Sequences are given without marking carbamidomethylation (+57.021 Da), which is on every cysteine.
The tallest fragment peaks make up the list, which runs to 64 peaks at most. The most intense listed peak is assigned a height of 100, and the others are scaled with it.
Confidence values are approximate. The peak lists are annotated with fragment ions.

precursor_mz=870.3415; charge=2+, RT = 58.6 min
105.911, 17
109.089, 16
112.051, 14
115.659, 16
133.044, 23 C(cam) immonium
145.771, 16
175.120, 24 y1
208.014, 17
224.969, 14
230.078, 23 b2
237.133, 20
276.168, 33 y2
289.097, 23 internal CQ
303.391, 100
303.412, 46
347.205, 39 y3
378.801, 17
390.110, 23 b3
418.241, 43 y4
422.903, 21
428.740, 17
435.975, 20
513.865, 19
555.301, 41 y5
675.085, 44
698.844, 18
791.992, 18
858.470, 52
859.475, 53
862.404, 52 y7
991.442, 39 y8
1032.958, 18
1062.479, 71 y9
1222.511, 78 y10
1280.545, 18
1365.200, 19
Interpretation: DNCQCAECFHAATR, 0.99
Modified residues: only the fixed ones | Chemical formula: C67H102N24O25S3 | Error: +4.3 ppm | Intensity explained: 46% | Bonds covered: 11 of 13 | Neutral mass: 1738.668 Da | Residues whose order the peaks leave open: D1-N2, C8-F9

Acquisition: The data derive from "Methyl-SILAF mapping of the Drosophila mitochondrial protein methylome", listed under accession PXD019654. The biological material was derived from Drosophila melanogaster. Larvae grown on holidic food with light or isotope-labelled serine; total larval proteins reduced, alkylated, trypsin-digested, desalted on C18; LC-MS/MS on Q Exactive HF. Enzyme: trypsin. Frag. method: HCD.